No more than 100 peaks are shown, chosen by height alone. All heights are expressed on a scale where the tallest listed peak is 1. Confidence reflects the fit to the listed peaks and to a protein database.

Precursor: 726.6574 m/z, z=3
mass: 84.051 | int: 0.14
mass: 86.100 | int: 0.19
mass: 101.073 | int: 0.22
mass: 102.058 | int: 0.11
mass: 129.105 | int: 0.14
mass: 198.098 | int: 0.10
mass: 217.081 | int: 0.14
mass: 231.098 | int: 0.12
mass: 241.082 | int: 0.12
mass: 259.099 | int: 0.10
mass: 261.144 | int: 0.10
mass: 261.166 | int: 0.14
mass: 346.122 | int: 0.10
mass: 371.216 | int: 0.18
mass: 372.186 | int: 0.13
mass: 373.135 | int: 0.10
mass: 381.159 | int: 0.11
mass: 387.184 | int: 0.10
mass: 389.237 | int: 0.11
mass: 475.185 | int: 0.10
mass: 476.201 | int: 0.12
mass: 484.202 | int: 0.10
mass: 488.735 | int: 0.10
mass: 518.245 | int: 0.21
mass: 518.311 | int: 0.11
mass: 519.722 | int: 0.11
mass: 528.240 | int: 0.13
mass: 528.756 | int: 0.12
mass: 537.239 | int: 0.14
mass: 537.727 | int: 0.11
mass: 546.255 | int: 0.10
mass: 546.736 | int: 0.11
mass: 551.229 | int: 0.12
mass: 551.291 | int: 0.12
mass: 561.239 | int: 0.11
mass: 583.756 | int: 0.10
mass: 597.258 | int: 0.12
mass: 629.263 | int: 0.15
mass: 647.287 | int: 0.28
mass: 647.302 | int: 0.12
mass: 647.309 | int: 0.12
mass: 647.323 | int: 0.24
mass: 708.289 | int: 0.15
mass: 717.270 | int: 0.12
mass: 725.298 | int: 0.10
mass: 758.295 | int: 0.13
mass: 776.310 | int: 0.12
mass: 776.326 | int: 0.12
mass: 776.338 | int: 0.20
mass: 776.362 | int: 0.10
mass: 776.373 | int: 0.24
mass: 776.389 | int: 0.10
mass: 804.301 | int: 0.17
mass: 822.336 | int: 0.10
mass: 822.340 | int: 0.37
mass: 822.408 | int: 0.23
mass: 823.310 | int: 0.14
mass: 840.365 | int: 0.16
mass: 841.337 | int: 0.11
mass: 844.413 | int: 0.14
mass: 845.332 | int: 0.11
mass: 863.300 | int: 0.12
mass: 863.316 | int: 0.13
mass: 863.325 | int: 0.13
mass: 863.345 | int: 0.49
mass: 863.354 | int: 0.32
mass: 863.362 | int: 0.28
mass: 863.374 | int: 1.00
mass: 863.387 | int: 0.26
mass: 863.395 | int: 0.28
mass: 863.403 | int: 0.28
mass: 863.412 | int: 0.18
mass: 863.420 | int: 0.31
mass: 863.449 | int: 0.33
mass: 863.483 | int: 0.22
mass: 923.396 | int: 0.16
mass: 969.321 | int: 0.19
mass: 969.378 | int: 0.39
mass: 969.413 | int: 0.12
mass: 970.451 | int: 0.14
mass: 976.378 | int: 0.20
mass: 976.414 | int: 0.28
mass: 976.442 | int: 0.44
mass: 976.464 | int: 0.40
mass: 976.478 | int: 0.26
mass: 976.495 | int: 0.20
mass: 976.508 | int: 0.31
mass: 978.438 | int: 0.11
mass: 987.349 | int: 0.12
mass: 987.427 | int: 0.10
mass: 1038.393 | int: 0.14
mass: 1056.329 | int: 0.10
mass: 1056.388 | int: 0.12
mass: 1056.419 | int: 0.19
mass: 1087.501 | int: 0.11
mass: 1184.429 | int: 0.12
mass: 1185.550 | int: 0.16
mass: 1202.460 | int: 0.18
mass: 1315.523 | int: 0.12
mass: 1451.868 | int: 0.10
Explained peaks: 518.245 = y4, 647.302 = y5 +E, 776.338 = y6 +E, 863.374 = y7 +S, 976.464 = y8 +L, 488.735 = y8++, 231.098 = b2 +ET, 597.258 = b5 +QTH, 840.365 = b7 +EN, 987.349 = b8 +M(ox), 537.727 = b9++ +S, 1202.460 = b10 +Q, 1315.523 = b11 +L, 129.105 = y1-H2O, 372.186 = y3-NH3, 845.332 = y7-H2O, 1087.501 = y9-NH3, 708.289 = b6-H2O, 822.336 = b7-H2O, 823.310 = b7-NH3, 923.396 = b8-CH4SO, 969.378 = b8-H2O, 1056.419 = b9-H2O, 1184.429 = b10-H2O, 102.058 = a1, 346.122 = int SEE, 101.073 = Imm-Q
Match: ETQTHENM(ox)SQLSEEEQNK, confident
Molecular formula: C85H136N26O39S
Calculated mass: 2176.9179 Da
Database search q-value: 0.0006
Neutral mass: 2176.950 Da
Residues the ladder does not order: E1-T2, Q3-H5, E6-N7, E15-K18

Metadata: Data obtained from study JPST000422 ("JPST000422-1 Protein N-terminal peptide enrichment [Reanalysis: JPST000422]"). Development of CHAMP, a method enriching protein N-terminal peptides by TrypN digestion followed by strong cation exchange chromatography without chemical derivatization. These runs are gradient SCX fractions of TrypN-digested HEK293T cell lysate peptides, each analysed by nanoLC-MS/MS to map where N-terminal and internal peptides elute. HEK293T lysate in PTS buffer, TrypN digestion, SDB StageTip desalting; SCX HPLC (BioIEX) KCl gradient at pH 2.6, 1-min fractions; C18 nanoLC-MS/MS on Orbitrap Fusion Lumos, HCD top10. Experimental condition: run type: fraction series; organism: Homo sapiens; strain: HEK293T; material: cells; extract: TrypN digest, SCX salt gradient fractionation; fraction: SCX fraction 29. Digested with trypsin. Acquisition instrument: Orbitrap Fusion Lumos.